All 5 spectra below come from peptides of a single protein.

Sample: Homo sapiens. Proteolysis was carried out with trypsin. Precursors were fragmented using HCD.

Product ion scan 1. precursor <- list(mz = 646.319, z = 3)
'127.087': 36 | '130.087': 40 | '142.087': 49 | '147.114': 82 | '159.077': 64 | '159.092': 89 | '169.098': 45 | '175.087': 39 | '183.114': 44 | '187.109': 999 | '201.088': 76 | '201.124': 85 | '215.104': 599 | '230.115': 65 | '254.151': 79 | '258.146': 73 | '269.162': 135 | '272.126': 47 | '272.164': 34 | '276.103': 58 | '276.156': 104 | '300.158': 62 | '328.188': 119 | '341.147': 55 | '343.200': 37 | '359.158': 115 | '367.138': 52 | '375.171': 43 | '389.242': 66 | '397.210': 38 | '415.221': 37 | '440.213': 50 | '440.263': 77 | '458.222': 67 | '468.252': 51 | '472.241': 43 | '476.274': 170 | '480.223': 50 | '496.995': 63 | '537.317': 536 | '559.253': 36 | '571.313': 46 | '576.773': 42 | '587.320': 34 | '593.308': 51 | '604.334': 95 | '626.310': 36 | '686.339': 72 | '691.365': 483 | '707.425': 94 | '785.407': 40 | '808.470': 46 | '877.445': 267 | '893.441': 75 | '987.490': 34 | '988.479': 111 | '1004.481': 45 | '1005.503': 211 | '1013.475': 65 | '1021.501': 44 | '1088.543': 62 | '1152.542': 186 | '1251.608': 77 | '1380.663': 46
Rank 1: DVLSAAEVM[Oxidation]QWSQSLEK
Confidence: 99%
What each peak is: 130.087 (y(1)-NH3) | 147.114 (y(1)) | 159.077 (internal SA) | 159.092 (imm(W)) | 183.114 (internal LS-H2O) | 187.109 (a(2)) | 201.088 (internal AE) | 201.124 (internal LS) | 215.104 (b(2)) | 230.115 (internal SAA) | 254.151 (internal LSA-H2O) | 258.146 (y(2)-H2O) | 272.126 (internal AAE) | 272.164 (internal LSA) | 276.103 (internal M[Oxidation]Q) | 276.156 (y(2)) | 300.158 (internal AEV) | 328.188 (b(3)) | 343.200 (internal LSAA) | 359.158 (internal SAAE) | 375.171 (internal VM[Oxidation]Q) | 389.242 (y(3)) | 397.210 (b(4)-H2O) | 415.221 (b(4)) | 468.252 (b(5)-H2O) | 476.274 (y(4)) | 576.773 (y(9)²⁺) | 604.334 (y(5)) | 626.310 (y(10)²⁺) | 686.339 (b(7)) | 691.365 (y(6)) | 785.407 (b(8)) | 877.445 (y(7)) | 987.490 (y(8)-H2O) | 988.479 (y(8)-NH3) | 1005.503 (y(8)) | 1088.543 (y(9)-CH4SO) | 1152.542 (y(9)) | 1251.608 (y(10)) | 1380.663 (y(11))

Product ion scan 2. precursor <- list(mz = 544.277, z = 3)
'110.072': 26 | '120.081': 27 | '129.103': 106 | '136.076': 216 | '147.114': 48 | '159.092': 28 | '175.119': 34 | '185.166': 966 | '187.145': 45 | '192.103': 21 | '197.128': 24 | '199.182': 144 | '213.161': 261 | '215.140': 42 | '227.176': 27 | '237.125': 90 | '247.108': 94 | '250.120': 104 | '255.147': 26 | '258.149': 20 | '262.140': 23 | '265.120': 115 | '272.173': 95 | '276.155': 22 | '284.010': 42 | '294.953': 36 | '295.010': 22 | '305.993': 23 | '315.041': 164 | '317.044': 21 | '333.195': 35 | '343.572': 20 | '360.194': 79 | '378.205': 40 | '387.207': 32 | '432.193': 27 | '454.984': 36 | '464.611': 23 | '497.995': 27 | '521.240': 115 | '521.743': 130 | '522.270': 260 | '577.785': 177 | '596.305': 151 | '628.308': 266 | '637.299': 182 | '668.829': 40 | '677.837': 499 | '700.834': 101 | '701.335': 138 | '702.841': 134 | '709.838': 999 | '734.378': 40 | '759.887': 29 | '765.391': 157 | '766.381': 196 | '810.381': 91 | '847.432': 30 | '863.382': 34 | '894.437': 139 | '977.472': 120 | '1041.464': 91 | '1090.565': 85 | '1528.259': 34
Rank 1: VIYTLM[Oxidation]EKDSYPR
Confidence: 99%
What each peak is: 136.076 (imm(Y)) | 175.119 (y(1)) | 185.166 (a(2)) | 187.145 (internal TL-CO) | 197.128 (internal TL-H2O) | 213.161 (b(2)) | 215.140 (internal TL) | 237.125 (internal YT-CO) | 247.108 (internal YT-H2O) | 255.147 (y(2)-NH3) | 258.149 (internal EK) | 265.120 (internal YT) | 272.173 (y(2)) | 360.194 (internal IYT-H2O) | 378.205 (internal IYT) | 521.240 (y(8)²⁺) | 521.743 (y(8)²⁺+i) | 522.270 (y(4)) | 577.785 (y(9)²⁺) | 596.305 (y(10)-CH4SO²⁺) | 628.308 (y(10)²⁺) | 637.299 (y(5)) | 677.837 (y(11)-CH4SO²⁺) | 700.834 (y(11)-H2O²⁺) | 701.335 (y(11)-H2O²⁺+i) | 709.838 (y(11)²⁺) | 734.378 (y(12)-CH4SO²⁺) | 765.391 (y(6)) | 766.381 (y(12)²⁺) | 894.437 (y(7)) | 977.472 (y(8)-CH4SO) | 1041.464 (y(8)) | 1090.565 (y(9)-CH4SO)

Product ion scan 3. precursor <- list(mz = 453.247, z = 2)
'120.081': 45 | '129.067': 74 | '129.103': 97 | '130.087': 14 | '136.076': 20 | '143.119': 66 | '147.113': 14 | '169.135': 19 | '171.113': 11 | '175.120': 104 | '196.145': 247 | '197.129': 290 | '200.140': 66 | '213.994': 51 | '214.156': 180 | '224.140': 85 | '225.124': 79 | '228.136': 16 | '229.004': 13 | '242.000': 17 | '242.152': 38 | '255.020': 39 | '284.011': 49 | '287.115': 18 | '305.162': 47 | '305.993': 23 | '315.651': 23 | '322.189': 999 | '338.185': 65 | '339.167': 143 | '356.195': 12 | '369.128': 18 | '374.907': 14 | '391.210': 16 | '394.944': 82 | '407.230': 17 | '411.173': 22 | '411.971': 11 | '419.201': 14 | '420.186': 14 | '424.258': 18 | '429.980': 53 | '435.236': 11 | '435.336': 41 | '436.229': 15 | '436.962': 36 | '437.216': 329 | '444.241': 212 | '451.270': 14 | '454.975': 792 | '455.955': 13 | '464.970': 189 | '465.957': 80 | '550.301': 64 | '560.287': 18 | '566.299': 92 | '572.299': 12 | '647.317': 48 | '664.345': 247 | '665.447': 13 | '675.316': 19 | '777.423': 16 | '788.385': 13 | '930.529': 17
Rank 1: QINIDFR
Confidence: 99%
What each peak is: 120.081 (imm(F)) | 175.120 (y(1)) | 200.140 (internal IN-CO) | 214.156 (a(2)) | 224.140 (b(2)-H2O) | 225.124 (b(2)-NH3) | 228.136 (internal IN) | 242.152 (b(2)) | 305.162 (y(2)-NH3) | 322.189 (y(2)) | 338.185 (b(3)-H2O) | 339.167 (b(3)-NH3) | 356.195 (b(3)) | 420.186 (y(3)-NH3) | 437.216 (y(3)) | 444.241 (parent-H2O²⁺) | 451.270 (b(4)-H2O) | 550.301 (y(4)) | 566.299 (b(5)-H2O) | 647.317 (y(5)-NH3) | 664.345 (y(5)) | 777.423 (y(6))

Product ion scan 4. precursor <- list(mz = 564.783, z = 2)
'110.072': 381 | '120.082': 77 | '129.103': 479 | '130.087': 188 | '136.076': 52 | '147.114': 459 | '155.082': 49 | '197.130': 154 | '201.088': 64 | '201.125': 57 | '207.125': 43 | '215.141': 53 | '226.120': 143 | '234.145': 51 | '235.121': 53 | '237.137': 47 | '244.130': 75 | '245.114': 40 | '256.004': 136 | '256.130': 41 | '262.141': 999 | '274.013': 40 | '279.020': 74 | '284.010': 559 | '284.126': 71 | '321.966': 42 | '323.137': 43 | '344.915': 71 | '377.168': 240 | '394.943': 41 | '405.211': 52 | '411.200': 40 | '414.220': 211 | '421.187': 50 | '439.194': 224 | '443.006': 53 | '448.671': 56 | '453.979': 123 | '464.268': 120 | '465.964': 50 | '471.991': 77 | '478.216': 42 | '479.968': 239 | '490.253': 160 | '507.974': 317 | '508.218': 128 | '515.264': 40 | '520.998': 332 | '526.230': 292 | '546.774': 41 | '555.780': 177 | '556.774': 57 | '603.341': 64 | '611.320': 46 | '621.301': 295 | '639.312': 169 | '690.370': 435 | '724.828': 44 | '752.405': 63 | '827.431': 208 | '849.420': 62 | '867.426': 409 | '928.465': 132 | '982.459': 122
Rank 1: [Acetyl]-GTTHSLLDDK
Confidence: 99%
What each peak is: 110.072 (imm(H)) | 129.103 (y(1)-H2O) | 130.087 (y(1)-NH3) | 147.114 (y(1)) | 201.088 (b(2)) | 201.125 (internal SL) | 244.130 (y(2)-H2O) | 245.114 (y(2)-NH3) | 262.141 (y(2)) | 284.126 (b(3)-H2O) | 377.168 (y(3)) | 405.211 (y(7)-H2O²⁺) | 411.200 (a(4)) | 414.220 (y(7)²⁺) | 421.187 (b(4)-H2O) | 439.194 (b(4)) | 490.253 (y(4)) | 508.218 (b(5)-H2O) | 515.264 (y(9)²⁺) | 526.230 (b(5)) | 555.780 (parent-H2O²⁺) | 603.341 (y(5)) | 611.320 (a(6)) | 621.301 (b(6)-H2O) | 639.312 (b(6)) | 690.370 (y(6)) | 752.405 (b(7)) | 827.431 (y(7)) | 849.420 (b(8)-H2O) | 867.426 (b(8)) | 928.465 (y(8)) | 982.459 (b(9))

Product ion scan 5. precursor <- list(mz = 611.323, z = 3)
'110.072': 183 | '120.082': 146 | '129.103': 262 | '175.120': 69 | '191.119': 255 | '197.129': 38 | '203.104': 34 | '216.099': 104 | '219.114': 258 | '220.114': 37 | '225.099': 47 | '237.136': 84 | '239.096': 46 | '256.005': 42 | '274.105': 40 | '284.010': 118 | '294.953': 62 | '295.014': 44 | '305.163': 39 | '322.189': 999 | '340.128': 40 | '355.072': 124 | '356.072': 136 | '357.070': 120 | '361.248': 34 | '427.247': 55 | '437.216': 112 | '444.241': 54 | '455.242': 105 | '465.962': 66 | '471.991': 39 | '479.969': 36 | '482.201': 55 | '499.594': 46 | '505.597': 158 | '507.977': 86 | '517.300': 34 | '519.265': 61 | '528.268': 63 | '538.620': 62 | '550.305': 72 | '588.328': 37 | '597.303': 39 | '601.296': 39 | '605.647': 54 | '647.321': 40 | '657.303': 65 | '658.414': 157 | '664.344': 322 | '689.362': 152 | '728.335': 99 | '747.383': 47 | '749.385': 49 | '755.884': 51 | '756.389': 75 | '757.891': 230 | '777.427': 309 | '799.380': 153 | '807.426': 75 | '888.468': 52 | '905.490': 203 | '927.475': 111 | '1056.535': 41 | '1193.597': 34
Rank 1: AFVHSDAAKQINIDFR
Confidence: 99%
What each peak is: 110.072 (imm(H)) | 120.082 (imm(F)) | 175.120 (y(1)) | 191.119 (a(2)) | 219.114 (b(2)) | 225.099 (internal HS) | 237.136 (internal VH) | 274.105 (internal SDA) | 305.163 (y(2)-NH3) | 322.189 (y(2)) | 340.128 (internal HSD) | 427.247 (a(4)) | 437.216 (y(3)) | 444.241 (y(7)-H2O²⁺) | 455.242 (b(4)) | 505.597 (y(13)³⁺) | 517.300 (y(8)²⁺) | 519.265 (b(10)-H2O²⁺) | 528.268 (b(10)²⁺) | 538.620 (y(14)³⁺) | 550.305 (y(4)) | 588.328 (y(10)²⁺) | 605.647 (parent-NH3³⁺) | 647.321 (y(5)-NH3) | 657.303 (b(6)) | 664.344 (y(5)) | 689.362 (y(12)²⁺) | 728.335 (b(7)) | 747.383 (b(14)-NH3²⁺) | 749.385 (y(13)-NH3²⁺) | 755.884 (b(14)²⁺) | 756.389 (b(14)²⁺+i) | 757.891 (y(13)²⁺) | 777.427 (y(6)) | 799.380 (b(8)) | 807.426 (y(14)²⁺) | 888.468 (y(7)-NH3) | 905.490 (y(7)) | 927.475 (b(9))

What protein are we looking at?
Regulator of G-protein signaling 1 (RGS1, Q08116).

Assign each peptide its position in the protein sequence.
GTTHSLLDDK (28-37), DVLSAAEVMQWSQSLEK (72-88), AFVHSDAAKQINIDFR (139-154), QINIDFR (148-154), VIYTLMEKDSYPR (177-189).

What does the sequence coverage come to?
Sequence coverage is 27% (56 of 209 residues).